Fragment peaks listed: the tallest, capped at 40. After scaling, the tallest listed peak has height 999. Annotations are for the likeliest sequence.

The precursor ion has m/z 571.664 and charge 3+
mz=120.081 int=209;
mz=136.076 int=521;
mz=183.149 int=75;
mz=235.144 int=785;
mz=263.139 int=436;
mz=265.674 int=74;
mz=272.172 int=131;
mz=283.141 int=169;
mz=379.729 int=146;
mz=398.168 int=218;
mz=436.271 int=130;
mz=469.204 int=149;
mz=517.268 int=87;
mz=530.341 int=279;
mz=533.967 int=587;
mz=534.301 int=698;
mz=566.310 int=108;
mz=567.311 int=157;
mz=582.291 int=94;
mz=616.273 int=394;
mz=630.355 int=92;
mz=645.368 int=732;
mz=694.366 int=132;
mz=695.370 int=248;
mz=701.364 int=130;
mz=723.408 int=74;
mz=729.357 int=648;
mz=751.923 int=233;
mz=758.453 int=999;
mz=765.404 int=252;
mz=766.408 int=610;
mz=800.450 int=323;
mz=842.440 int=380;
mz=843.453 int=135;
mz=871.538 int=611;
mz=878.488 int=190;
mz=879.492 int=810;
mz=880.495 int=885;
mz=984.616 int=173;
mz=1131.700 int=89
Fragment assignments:
530.34 → y(4)
265.67 → y(4)^2+
645.37 → y(5) +D
758.45 → y(6) +L
379.73 → y(6)^2+
871.54 → y(7) +I
436.27 → y(7)^2+
984.62 → y(8) +I
1131.70 → y(9) +F
723.41 → y(12)^2+ +QDA
751.92 → y(13)^2+ +G
800.45 → y(14)^2+ +P
533.97 → y(14)^3+
582.29 → b(6)
729.36 → b(7) +F
842.44 → b(8) +I
183.15 → a(2)
701.36 → a(7)
283.14 → internal PGQ
398.17 → internal PGQD
469.20 → internal PGQDA
616.27 → internal PGQDAF
120.08 → F immonium
534.30 → y(14)^3+ iso1
Assignment: IPGQDAFIILDNIRK (99%)
Modified residues: none; Formula: C78H129N21O22; Calculated monoisotopic mass: 1711.9621 Da; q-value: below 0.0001; Protein match: 3-hydroxyacyl-CoA dehydrogenase NAD-binding protein (Celly_2545, F0RIL8); Position in protein: 464-478; Stretches of unproven order: Q4-A6, N12-K15

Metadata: The study's record names Cellulophaga lytica and Pseudosulfitobacter pseudonitzschiae. Conditions of this sample: material: cells from agar colonies; medium: RMAR agar (1.2% agar). Proteolytic enzyme: trypsin. Run on Orbitrap Exploris 480, fragmented with HCD.